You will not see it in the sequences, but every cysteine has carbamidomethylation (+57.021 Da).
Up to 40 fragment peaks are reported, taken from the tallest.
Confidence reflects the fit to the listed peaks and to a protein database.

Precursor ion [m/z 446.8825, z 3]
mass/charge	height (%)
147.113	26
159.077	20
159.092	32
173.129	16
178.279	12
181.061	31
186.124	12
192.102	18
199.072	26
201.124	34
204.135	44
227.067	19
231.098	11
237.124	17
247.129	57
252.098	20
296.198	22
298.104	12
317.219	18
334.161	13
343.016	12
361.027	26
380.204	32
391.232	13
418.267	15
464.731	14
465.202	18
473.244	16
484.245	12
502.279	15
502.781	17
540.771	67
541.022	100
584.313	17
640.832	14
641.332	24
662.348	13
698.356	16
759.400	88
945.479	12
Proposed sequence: YTEWPTEREK, probability 0.90
Mods: none
Precursor mass error: +0.4 ppm
Intensity explained: 25%
Source protein: Rho guanine nucleotide exchange factor 12 (ARHGEF12, Q9NZN5)
Residues: 950-959
Taxon: Homo sapiens
Interpreted peaks:
| m/z | ion |
|---|---|
| 147.113 | y1 |
| 662.348 | y5 |
| 759.400 | y6 |
| 380.204 | y6^2+ |
| 945.479 | y7 |
| 473.244 | y7^2+ |
| 464.731 | y7-17^2+ |
| 237.124 | a2 |
| 159.092 | immonium W |

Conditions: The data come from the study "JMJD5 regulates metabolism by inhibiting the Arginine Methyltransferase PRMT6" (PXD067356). Organisms in this study: Homo sapiens and Mus musculus. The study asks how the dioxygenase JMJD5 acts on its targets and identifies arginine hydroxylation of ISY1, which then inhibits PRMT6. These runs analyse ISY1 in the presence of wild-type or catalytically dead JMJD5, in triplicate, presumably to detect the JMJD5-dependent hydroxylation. Sample conditions: genotype: JMJD5 catalytically dead mutant. The peptides result from digestion with trypsin. Fragment spectra were generated by HCD and measured on Orbitrap Fusion Lumos.